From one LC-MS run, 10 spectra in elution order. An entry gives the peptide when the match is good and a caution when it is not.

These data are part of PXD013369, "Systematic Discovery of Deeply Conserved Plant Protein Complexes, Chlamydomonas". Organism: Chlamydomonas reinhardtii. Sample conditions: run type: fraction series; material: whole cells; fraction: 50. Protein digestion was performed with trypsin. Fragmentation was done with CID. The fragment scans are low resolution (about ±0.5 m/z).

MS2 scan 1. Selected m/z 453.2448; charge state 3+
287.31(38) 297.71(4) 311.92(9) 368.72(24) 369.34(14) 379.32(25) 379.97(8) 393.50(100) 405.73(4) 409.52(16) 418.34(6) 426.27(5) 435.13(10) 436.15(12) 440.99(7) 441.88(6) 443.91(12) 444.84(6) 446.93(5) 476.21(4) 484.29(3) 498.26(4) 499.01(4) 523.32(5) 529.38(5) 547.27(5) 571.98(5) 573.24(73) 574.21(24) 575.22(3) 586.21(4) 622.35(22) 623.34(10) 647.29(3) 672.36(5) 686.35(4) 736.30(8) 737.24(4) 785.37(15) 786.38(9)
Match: LRGPVVYPDDAR (0.90)
PTMs: none | Backbone bonds with an ion: 4 of 11 | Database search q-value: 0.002
What each peak is:
287.31(38)(y5++) 297.71(4)(unknown) 311.92(9)(b6++) 368.72(24)(y6++) 369.34(14)(unknown) 379.32(25)(unknown) 379.97(8)(unknown) 393.50(100)(b7++) 405.73(4)(unknown) 409.52(16)(unknown) 418.34(6)(y7++) 426.27(5)(unknown) 435.13(10)(unknown) 436.15(12)(unknown) 440.99(7)(unknown) 441.88(6)(unknown) 443.91(12)(unknown) 444.84(6)(unknown) 446.93(5)(unknown) 476.21(4)(y4) 484.29(3)(unknown) 498.26(4)(unknown) 499.01(4)(unknown) 523.32(5)(b5) 529.38(5)(unknown) 547.27(5)(unknown) 571.98(5)(unknown) 573.24(73)(y5) 574.21(24)(y5 13C) 575.22(3)(unknown) 586.21(4)(unknown) 622.35(22)(b6) 623.34(10)(b6 13C) 647.29(3)(unknown) 672.36(5)(unknown) 686.35(4)(unknown) 736.30(8)(y6) 737.24(4)(y6 13C) 785.37(15)(b7) 786.38(9)(b7 13C)

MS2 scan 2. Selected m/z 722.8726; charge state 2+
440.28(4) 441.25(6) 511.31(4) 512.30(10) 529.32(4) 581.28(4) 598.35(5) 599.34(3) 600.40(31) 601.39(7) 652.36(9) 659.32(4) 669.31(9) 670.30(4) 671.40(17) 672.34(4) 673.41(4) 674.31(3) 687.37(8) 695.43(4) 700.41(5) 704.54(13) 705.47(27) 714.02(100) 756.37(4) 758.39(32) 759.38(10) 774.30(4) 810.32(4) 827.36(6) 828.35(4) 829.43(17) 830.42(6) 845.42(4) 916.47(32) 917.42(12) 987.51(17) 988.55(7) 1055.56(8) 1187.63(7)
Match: QESLASASAPVAASR (0.99)
PTMs: none | Backbone bonds with an ion: 7 of 14 | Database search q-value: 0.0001
What each peak is:
440.28(4)(b4-H2O) 441.25(6)(b4-NH3) 511.31(4)(b5-H2O) 512.30(10)(b5-NH3) 529.32(4)(b5) 581.28(4)(unknown) 598.35(5)(b6-H2O) 599.34(3)(unknown) 600.40(31)(y6) 601.39(7)(y6 13C) 652.36(9)(unknown) 659.32(4)(unknown) 669.31(9)(b7-H2O) 670.30(4)(unknown) 671.40(17)(y7) 672.34(4)(y7 13C) 673.41(4)(unknown) 674.31(3)(unknown) 687.37(8)(b7) 695.43(4)(unknown) 700.41(5)(unknown) 704.54(13)(unknown) 705.47(27)(unknown) 714.02(100)(precursor-H2O++) 756.37(4)(b8-H2O) 758.39(32)(y8) 759.38(10)(y8 13C) 774.30(4)(b8) 810.32(4)(unknown) 827.36(6)(b9-H2O) 828.35(4)(unknown) 829.43(17)(y9) 830.42(6)(y9 13C) 845.42(4)(b9) 916.47(32)(y10) 917.42(12)(y10 13C) 987.51(17)(y11) 988.55(7)(y11 13C) 1055.56(8)(unknown) 1187.63(7)(y13)

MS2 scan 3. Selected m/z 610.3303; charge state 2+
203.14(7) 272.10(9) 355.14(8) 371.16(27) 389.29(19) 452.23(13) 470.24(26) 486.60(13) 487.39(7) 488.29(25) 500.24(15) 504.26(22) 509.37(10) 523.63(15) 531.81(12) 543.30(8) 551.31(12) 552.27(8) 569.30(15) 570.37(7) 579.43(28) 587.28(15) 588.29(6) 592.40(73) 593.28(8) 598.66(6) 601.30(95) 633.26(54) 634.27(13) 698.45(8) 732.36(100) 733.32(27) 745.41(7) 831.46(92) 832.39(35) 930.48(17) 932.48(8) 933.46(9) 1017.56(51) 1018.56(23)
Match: TTSVVVEDTLR (0.99)
PTMs: none | Backbone bonds with an ion: 7 of 10 | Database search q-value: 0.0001
What each peak is:
203.14(7)(b2) 272.10(9)(b3-H2O) 355.14(8)(unknown) 371.16(27)(b4-H2O) 389.29(19)(y3 or b4) 452.23(13)(unknown) 470.24(26)(b5-H2O) 486.60(13)(unknown) 487.39(7)(unknown) 488.29(25)(b5) 500.24(15)(y9-H2O++) 504.26(22)(y4) 509.37(10)(y9++) 523.63(15)(unknown) 531.81(12)(unknown) 543.30(8)(unknown) 551.31(12)(unknown) 552.27(8)(unknown) 569.30(15)(b6-H2O) 570.37(7)(b6-H2O 13C) 579.43(28)(unknown) 587.28(15)(b6) 588.29(6)(b6 13C) 592.40(73)(unknown) 593.28(8)(unknown) 598.66(6)(unknown) 601.30(95)(precursor-H2O++) 633.26(54)(y5) 634.27(13)(y5 13C) 698.45(8)(b7-H2O) 732.36(100)(y6) 733.32(27)(y6 13C) 745.41(7)(unknown) 831.46(92)(y7) 832.39(35)(y7 13C) 930.48(17)(y8) 932.48(8)(b9) 933.46(9)(unknown) 1017.56(51)(y9) 1018.56(23)(y9 13C)

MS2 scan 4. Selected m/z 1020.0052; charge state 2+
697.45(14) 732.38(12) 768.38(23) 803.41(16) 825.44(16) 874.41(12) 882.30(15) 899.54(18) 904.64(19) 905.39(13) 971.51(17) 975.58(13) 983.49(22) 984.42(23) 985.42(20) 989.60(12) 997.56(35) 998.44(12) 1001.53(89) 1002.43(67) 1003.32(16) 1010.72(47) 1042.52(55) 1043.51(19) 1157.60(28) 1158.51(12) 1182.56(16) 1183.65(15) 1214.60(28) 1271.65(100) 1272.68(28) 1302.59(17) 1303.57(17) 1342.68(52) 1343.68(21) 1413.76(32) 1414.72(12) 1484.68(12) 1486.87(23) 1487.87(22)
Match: LLEQAAAAGGDPAAAQAEADAK (0.90)
PTMs: none | Backbone bonds with an ion: 10 of 21 | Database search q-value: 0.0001
What each peak is:
697.45(14)(b7) 732.38(12)(y7) 768.38(23)(b8) 803.41(16)(y8) 825.44(16)(b9) 874.41(12)(y9) 882.30(15)(unknown) 899.54(18)(unknown) 904.64(19)(unknown) 905.39(13)(unknown) 971.51(17)(unknown) 975.58(13)(unknown) 983.49(22)(unknown) 984.42(23)(unknown) 985.42(20)(unknown) 989.60(12)(unknown) 997.56(35)(b11) 998.44(12)(b11 13C) 1001.53(89)(unknown) 1002.43(67)(unknown) 1003.32(16)(unknown) 1010.72(47)(precursor-H2O++) 1042.52(55)(y11) 1043.51(19)(y11 13C) 1157.60(28)(y12) 1158.51(12)(y12 13C) 1182.56(16)(unknown) 1183.65(15)(unknown) 1214.60(28)(y13) 1271.65(100)(y14) 1272.68(28)(y14 13C) 1302.59(17)(unknown) 1303.57(17)(unknown) 1342.68(52)(y15) 1343.68(21)(y15 13C) 1413.76(32)(y16) 1414.72(12)(y16 13C) 1484.68(12)(y17) 1486.87(23)(unknown) 1487.87(22)(unknown)

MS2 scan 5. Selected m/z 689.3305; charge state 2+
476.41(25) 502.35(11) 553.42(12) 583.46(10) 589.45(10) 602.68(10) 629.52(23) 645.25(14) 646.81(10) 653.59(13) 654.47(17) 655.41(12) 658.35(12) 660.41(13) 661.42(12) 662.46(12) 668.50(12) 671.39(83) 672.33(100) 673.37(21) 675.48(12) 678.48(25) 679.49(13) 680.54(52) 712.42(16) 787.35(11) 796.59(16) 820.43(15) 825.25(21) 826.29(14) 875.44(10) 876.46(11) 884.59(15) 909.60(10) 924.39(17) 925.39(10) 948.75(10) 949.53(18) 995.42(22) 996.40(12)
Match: VLAVAVEDMDC(cam)R (0.75)
What each peak is:
476.41(25)(unknown) 502.35(11)(unknown) 553.42(12)(b6) 583.46(10)(y10++) 589.45(10)(unknown) 602.68(10)(unknown) 629.52(23)(unknown) 645.25(14)(unknown) 646.81(10)(unknown) 653.59(13)(unknown) 654.47(17)(unknown) 655.41(12)(unknown) 658.35(12)(unknown) 660.41(13)(unknown) 661.42(12)(unknown) 662.46(12)(unknown) 668.50(12)(unknown) 671.39(83)(unknown) 672.33(100)(unknown) 673.37(21)(unknown) 675.48(12)(unknown) 678.48(25)(unknown) 679.49(13)(unknown) 680.54(52)(precursor-H2O++) 712.42(16)(unknown) 787.35(11)(unknown) 796.59(16)(unknown) 820.43(15)(unknown) 825.25(21)(y6) 826.29(14)(y6 13C) 875.44(10)(unknown) 876.46(11)(unknown) 884.59(15)(unknown) 909.60(10)(unknown) 924.39(17)(y7) 925.39(10)(y7 13C) 948.75(10)(unknown) 949.53(18)(unknown) 995.42(22)(y8) 996.40(12)(y8 13C)

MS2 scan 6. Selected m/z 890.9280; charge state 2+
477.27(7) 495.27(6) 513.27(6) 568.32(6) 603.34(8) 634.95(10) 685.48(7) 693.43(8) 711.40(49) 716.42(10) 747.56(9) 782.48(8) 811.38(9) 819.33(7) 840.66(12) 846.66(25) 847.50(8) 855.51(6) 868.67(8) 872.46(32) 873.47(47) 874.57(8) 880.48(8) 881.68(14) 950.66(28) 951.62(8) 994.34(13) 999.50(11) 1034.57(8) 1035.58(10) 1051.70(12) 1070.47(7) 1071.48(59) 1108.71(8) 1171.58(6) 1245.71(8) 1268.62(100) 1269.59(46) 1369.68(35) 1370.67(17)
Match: TPGGVTPGDDAYYAAVAR (0.90)
PTMs: none | Backbone bonds with an ion: 5 of 17 | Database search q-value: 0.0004
What each peak is:
477.27(7)(unknown) 495.27(6)(b6-H2O) 513.27(6)(b6) 568.32(6)(unknown) 603.34(8)(unknown) 634.95(10)(y12++) 685.48(7)(y13++) 693.43(8)(unknown) 711.40(49)(unknown) 716.42(10)(unknown) 747.56(9)(unknown) 782.48(8)(b9) 811.38(9)(unknown) 819.33(7)(unknown) 840.66(12)(y17++) 846.66(25)(unknown) 847.50(8)(unknown) 855.51(6)(unknown) 868.67(8)(unknown) 872.46(32)(unknown) 873.47(47)(unknown) 874.57(8)(unknown) 880.48(8)(unknown) 881.68(14)(unknown) 950.66(28)(unknown) 951.62(8)(unknown) 994.34(13)(unknown) 999.50(11)(y9) 1034.57(8)(unknown) 1035.58(10)(unknown) 1051.70(12)(unknown) 1070.47(7)(unknown) 1071.48(59)(unknown) 1108.71(8)(unknown) 1171.58(6)(y11) 1245.71(8)(unknown) 1268.62(100)(y12) 1269.59(46)(y12 13C) 1369.68(35)(y13) 1370.67(17)(y13 13C)

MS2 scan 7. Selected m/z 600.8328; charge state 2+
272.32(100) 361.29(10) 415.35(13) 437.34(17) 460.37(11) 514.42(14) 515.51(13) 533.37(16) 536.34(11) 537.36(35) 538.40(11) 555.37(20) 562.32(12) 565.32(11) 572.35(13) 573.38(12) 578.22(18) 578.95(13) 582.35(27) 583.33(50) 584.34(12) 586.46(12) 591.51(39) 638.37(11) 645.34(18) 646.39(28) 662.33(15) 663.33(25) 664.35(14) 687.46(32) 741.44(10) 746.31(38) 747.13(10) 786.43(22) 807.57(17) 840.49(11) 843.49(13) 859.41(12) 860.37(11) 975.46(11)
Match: SDIVVQVVDAR (0.90)
PTMs: none | Backbone bonds with an ion: 4 of 10 | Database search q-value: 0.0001
What each peak is:
272.32(100)(unknown) 361.29(10)(y3) 415.35(13)(b4) 437.34(17)(unknown) 460.37(11)(y4) 514.42(14)(b5) 515.51(13)(unknown) 533.37(16)(unknown) 536.34(11)(unknown) 537.36(35)(unknown) 538.40(11)(unknown) 555.37(20)(unknown) 562.32(12)(unknown) 565.32(11)(unknown) 572.35(13)(unknown) 573.38(12)(unknown) 578.22(18)(unknown) 578.95(13)(unknown) 582.35(27)(unknown) 583.33(50)(unknown) 584.34(12)(unknown) 586.46(12)(unknown) 591.51(39)(precursor-H2O++) 638.37(11)(unknown) 645.34(18)(unknown) 646.39(28)(unknown) 662.33(15)(unknown) 663.33(25)(unknown) 664.35(14)(unknown) 687.46(32)(y6) 741.44(10)(b7) 746.31(38)(unknown) 747.13(10)(unknown) 786.43(22)(y7) 807.57(17)(unknown) 840.49(11)(b8) 843.49(13)(unknown) 859.41(12)(unknown) 860.37(11)(unknown) 975.46(11)(unknown)

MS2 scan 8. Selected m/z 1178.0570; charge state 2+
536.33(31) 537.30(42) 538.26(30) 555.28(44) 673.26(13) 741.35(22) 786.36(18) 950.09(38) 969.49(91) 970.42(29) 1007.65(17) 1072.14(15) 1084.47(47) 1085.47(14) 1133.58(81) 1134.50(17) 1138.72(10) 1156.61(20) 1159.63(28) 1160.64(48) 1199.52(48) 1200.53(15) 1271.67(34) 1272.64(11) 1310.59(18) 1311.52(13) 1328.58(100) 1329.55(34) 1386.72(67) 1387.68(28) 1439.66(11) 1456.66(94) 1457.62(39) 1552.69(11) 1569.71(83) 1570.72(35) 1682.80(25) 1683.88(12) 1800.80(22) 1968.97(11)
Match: IVEDSEILKEDDNNWPAPDR (0.99)
PTMs: none | Backbone bonds with an ion: 13 of 19 | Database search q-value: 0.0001
What each peak is:
536.33(31)(unknown) 537.30(42)(y5-H2O) 538.26(30)(unknown) 555.28(44)(y5) 673.26(13)(b6) 741.35(22)(y6) 786.36(18)(b7) 950.09(38)(y16++) 969.49(91)(y8) 970.42(29)(y8 13C) 1007.65(17)(y17++) 1072.14(15)(y18++) 1084.47(47)(y9) 1085.47(14)(y9 13C) 1133.58(81)(unknown) 1134.50(17)(unknown) 1138.72(10)(b10-H2O) 1156.61(20)(b10) 1159.63(28)(unknown) 1160.64(48)(unknown) 1199.52(48)(y10) 1200.53(15)(y10 13C) 1271.67(34)(b11) 1272.64(11)(b11 13C) 1310.59(18)(y11-H2O) 1311.52(13)(unknown) 1328.58(100)(y11) 1329.55(34)(y11 13C) 1386.72(67)(b12) 1387.68(28)(b12 13C) 1439.66(11)(y12-NH3) 1456.66(94)(y12) 1457.62(39)(y12 13C) 1552.69(11)(y13-NH3) 1569.71(83)(y13) 1570.72(35)(y13 13C) 1682.80(25)(y14) 1683.88(12)(y14 13C) 1800.80(22)(b15) 1968.97(11)(b17)

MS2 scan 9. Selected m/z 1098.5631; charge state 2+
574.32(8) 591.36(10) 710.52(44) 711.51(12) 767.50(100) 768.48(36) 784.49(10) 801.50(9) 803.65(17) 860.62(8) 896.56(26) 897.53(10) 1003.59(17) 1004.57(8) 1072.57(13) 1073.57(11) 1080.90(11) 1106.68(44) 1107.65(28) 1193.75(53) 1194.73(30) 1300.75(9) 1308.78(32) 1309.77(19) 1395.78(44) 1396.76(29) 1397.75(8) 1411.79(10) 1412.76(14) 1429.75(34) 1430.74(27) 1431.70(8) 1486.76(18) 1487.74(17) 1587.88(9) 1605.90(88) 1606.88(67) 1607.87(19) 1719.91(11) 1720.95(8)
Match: LYEANPLSDSPLEGPPEVLR (0.90)
PTMs: none | Backbone bonds with an ion: 9 of 19 | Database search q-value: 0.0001
What each peak is:
574.32(8)(b5-NH3) 591.36(10)(b5) 710.52(44)(y6) 711.51(12)(y6 13C) 767.50(100)(y7) 768.48(36)(y7 13C) 784.49(10)(b7-NH3) 801.50(9)(b7) 803.65(17)(y15++) 860.62(8)(y16++ or a8) 896.56(26)(y8) 897.53(10)(y8 13C) 1003.59(17)(b9) 1004.57(8)(b9 13C) 1072.57(13)(b10-H2O) 1073.57(11)(unknown) 1080.90(11)(unknown) 1106.68(44)(y10) 1107.65(28)(y10 13C) 1193.75(53)(y11) 1194.73(30)(y11 13C) 1300.75(9)(b12) 1308.78(32)(y12) 1309.77(19)(y12 13C) 1395.78(44)(y13) 1396.76(29)(y13 13C) 1397.75(8)(unknown) 1411.79(10)(b13-H2O) 1412.76(14)(b13-NH3) 1429.75(34)(b13) 1430.74(27)(b13 13C) 1431.70(8)(unknown) 1486.76(18)(b14) 1487.74(17)(b14 13C) 1587.88(9)(y15-H2O) 1605.90(88)(y15) 1606.88(67)(y15 13C) 1607.87(19)(unknown) 1719.91(11)(y16) 1720.95(8)(y16 13C)

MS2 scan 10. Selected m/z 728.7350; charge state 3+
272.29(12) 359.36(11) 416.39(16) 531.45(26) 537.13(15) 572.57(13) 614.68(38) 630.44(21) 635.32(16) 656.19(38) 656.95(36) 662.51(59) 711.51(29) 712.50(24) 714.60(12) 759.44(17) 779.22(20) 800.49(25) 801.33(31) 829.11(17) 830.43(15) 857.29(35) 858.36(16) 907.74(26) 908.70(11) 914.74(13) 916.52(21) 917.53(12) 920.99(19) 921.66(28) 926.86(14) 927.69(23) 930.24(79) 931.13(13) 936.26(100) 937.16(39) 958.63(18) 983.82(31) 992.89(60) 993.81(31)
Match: SLLGTIDDILARPETTIAER (0.90)
PTMs: none | Backbone bonds with an ion: 7 of 19 | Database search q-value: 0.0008
What each peak is:
272.29(12)(unknown) 359.36(11)(unknown) 416.39(16)(unknown) 531.45(26)(unknown) 537.13(15)(unknown) 572.57(13)(y10++) 614.68(38)(unknown) 630.44(21)(unknown) 635.32(16)(b12++) 656.19(38)(unknown) 656.95(36)(unknown) 662.51(59)(unknown) 711.51(29)(unknown) 712.50(24)(unknown) 714.60(12)(unknown) 759.44(17)(unknown) 779.22(20)(unknown) 800.49(25)(y14++) 801.33(31)(unknown) 829.11(17)(unknown) 830.43(15)(unknown) 857.29(35)(y15++) 858.36(16)(unknown) 907.74(26)(y16++) 908.70(11)(unknown) 914.74(13)(unknown) 916.52(21)(y8) 917.53(12)(y8 13C) 920.99(19)(unknown) 921.66(28)(unknown) 926.86(14)(unknown) 927.69(23)(unknown) 930.24(79)(unknown) 931.13(13)(unknown) 936.26(100)(y17++) 937.16(39)(unknown) 958.63(18)(unknown) 983.82(31)(unknown) 992.89(60)(y18++) 993.81(31)(unknown)